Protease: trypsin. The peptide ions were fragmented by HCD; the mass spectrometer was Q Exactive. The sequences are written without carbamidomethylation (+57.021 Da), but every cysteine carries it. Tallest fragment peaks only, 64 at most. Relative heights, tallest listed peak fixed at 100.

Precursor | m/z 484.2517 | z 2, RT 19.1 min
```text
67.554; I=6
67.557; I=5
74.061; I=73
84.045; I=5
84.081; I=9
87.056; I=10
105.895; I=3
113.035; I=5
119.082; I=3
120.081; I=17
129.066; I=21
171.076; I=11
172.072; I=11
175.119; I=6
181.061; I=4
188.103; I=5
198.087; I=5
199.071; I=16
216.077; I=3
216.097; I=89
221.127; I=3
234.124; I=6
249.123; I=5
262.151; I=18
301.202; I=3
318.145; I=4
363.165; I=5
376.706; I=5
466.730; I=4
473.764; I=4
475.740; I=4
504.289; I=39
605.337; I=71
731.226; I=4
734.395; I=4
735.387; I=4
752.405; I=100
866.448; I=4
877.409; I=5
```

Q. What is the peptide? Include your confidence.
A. TNFTK(gg)SR
Estimated confidence: 0.99

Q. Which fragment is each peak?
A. y1 = 175.119; y2 = 262.151; y3 = 504.289; y4 = 605.337; y5 = 752.405; y5^2 = 376.706; y6 = 866.448; b2 = 216.097; b3 = 363.165; y5-H2O = 734.395; b2-H2O = 198.087; b2-NH3 = 199.071; a1 = 74.061; a2 = 188.103; p-NH3^2 = 475.740; FT-CO internal = 221.127; FT internal = 249.123; N immonium = 87.056; F immonium = 120.081

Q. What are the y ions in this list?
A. y1, y2, y3, y4, y5 and y6.

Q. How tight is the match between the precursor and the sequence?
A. m/z calculated: 484.2514. Resulting error: +0.6 ppm.

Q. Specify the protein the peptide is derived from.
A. C3a anaphylatoxin chemotactic receptor (C3ar1, O09047), residues 359 to 365.